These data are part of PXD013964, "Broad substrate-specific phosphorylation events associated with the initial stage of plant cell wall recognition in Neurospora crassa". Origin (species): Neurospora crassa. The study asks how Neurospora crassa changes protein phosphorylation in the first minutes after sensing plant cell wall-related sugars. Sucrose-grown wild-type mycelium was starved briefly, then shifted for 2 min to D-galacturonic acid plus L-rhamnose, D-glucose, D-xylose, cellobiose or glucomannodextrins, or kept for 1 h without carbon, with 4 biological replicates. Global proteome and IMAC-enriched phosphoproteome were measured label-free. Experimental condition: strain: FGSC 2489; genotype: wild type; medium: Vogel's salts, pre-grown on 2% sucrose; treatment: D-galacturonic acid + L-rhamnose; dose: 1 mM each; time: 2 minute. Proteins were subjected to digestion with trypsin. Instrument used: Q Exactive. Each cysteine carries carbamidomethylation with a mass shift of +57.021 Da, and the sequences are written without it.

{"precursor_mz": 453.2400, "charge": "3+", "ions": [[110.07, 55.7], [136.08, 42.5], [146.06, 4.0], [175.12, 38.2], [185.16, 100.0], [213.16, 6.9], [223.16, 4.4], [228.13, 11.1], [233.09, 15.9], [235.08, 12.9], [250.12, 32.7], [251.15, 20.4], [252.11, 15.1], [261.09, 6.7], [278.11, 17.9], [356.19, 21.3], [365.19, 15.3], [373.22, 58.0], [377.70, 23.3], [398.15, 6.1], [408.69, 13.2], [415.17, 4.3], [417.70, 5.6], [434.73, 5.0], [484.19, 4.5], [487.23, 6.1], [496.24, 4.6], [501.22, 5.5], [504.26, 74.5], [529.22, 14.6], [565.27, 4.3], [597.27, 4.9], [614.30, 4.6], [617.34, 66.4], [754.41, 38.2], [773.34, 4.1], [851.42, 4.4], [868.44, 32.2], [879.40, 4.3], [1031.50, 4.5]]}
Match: VINYNHLMPTR (confidence 99%)
Mods: none | Calculated monoisotopic mass: 1356.6972 Da | Bonds covered: 8 of 10 | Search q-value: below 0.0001 | Protein: 60S ribosomal protein L27 (NCU01827, Q1K580) | Residues: 73-83 | Residues the ladder does not order: V1-I2, P9-T10
Annotation: 175.12 [y1], 373.22 [y3], 504.26 [y4], 617.34 [y5], 754.41 [y6], 377.70 [y6 2+], 868.44 [y7], 434.73 [y7 2+], 1031.50 [y8], 213.16 [b2], 356.19 [y3-NH3], 487.23 [y4-NH3], 851.42 [y7-NH3], 185.16 [a2], 223.16 [int. HL-CO], 228.13 [int. IN], 250.12 [int. NY-CO], 251.15 [int. HL], 252.11 [int. NH], 278.11 [int. NY], 365.19 [int. NHL], 415.17 [int. YNH], 496.24 [int. NHLM], 529.22 [int. NYNH], 110.07 [immonium H], 136.08 [immonium Y]